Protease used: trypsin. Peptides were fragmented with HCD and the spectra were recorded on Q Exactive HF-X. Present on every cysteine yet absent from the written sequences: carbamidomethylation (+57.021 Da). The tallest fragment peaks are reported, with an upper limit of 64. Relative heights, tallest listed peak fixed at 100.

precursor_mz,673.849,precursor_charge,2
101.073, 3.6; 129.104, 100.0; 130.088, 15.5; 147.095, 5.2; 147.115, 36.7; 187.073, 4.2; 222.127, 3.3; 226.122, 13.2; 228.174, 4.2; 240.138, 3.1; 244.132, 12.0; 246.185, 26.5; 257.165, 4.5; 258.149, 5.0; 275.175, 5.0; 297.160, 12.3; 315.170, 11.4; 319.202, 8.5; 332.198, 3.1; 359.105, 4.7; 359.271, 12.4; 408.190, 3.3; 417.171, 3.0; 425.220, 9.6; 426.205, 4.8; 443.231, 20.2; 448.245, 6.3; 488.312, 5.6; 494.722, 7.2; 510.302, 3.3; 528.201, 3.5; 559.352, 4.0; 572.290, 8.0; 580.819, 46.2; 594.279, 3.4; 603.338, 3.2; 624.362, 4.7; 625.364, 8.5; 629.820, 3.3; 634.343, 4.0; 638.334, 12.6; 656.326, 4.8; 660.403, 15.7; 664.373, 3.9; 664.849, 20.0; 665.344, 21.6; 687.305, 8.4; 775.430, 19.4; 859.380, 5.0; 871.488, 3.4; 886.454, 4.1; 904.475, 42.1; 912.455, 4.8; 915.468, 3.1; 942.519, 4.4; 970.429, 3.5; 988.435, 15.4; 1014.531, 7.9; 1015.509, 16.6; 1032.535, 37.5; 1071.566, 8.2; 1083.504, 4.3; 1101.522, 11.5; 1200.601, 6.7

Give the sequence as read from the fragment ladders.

The 2+ precursor at m/z 673.849 corresponds to a neutral mass of 1345.683 Da.

We read the y series from the C-terminus, starting from water plus a proton (19.018):
y1 147.115: +128.097 = K
y2 246.185: +99.070 = V
y3 359.271: +113.086 = L/I
y4 488.312: +129.041 = E
y5 559.352: +71.040 = A
y6 660.403: +101.051 = T
y7 775.430: +115.027 = D
y8 904.475: +129.045 = E
y9 1032.535: +128.060 = Q
Gap from the last y ion to MH+: 314.16 = maybe K + W, or Q + W; order not shown

From a start of one proton (1.007), the b ions read from the N-terminal end:
b? 187.073: +186.066 = maybe W, or A + D, or E + G; order not shown
b? 315.170: +128.097 = K
b? 443.231: +128.061 = Q
b? 687.305: +244.074 = maybe D + E, or M(+15.99) + P; order not shown
b? 988.435: +301.130 = residues left unassigned
b? 1101.522: +113.087 = L/I
b? 1200.601: +99.079 = V
From: last b ion; to: whole peptide (MH+ - H2O); difference: 128.08 = K

Sequence with mass gaps: [186.066]KQEDTAELVK. I and L are not distinguished.

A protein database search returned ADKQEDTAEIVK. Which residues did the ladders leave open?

- AD: calculated 186.064, observed 186.066
The whole peptide comes to 1345.673 Da, against 1345.683 measured.

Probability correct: 99%
Explained peaks: Q immonium at 101.073; y_1-H2O+ at 129.104; y_1-NH3+ at 130.088; y_1+ at 147.115; b_2+ at 187.073; y_2-H2O+ at 228.174; internal-DK at 244.132; y_2+ at 246.185; internal-KQ at 257.165; b_3-H2O+ at 297.160; b_3+ at 315.170; y_3+ at 359.271; internal-EDTA at 417.171; b_4-H2O+ at 425.220; b_4-NH3+ at 426.205; b_4+ at 443.231; y_4+ at 488.312; b_9++ at 494.722; y_5+ at 559.352; y_10++ at 580.819; y_11-NH3++ at 629.820; y_11++ at 638.334; y_6+ at 660.403; precursor-H2O++ at 664.849; precursor-NH3++ at 665.344; b_6+ at 687.305; y_7+ at 775.430; y_8+ at 904.475; b_9-H2O+ at 970.429; b_9+ at 988.435; y_9-H2O+ at 1014.531; y_9-NH3+ at 1015.509; y_9+ at 1032.535; b_10-H2O+ at 1083.504; b_10+ at 1101.522; b_11+ at 1200.601